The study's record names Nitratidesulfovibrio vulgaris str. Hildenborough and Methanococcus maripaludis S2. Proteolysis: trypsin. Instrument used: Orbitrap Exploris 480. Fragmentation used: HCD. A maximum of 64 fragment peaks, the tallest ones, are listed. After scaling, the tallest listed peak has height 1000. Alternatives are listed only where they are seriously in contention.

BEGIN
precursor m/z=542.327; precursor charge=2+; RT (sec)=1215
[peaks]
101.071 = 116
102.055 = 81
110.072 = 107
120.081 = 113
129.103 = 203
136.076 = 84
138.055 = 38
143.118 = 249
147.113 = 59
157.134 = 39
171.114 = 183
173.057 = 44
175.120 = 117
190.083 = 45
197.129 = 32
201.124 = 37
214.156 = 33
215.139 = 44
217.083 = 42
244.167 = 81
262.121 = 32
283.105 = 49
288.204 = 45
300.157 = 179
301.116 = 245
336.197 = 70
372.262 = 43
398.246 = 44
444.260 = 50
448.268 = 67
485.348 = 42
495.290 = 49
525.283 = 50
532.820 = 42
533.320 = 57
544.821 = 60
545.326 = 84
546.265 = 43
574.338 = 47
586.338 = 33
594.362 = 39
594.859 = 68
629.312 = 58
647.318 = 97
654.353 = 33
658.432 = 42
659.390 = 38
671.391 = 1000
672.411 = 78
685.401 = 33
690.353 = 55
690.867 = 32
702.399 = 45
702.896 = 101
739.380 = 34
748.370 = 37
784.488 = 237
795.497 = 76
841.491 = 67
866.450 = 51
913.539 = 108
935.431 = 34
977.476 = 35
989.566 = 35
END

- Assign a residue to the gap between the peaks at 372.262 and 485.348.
  That is a gap of 113.086, so it matches leucine or isoleucine (L/I) (residue mass 113.084).

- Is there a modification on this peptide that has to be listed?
  No, none.

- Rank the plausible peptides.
  GLELGEIKPK, near certain

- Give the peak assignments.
  y1 at 147.113; y2 at 244.167; y3 at 372.262; y4 at 485.348; y8 at 913.539; b2 at 171.114; b3 at 300.157; y1-18 at 129.103; y8-18^2 at 448.268; a2 at 143.118; prec-18^2 at 533.320; E immonium at 102.055

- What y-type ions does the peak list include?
  y1, y2, y3, y4 and y8.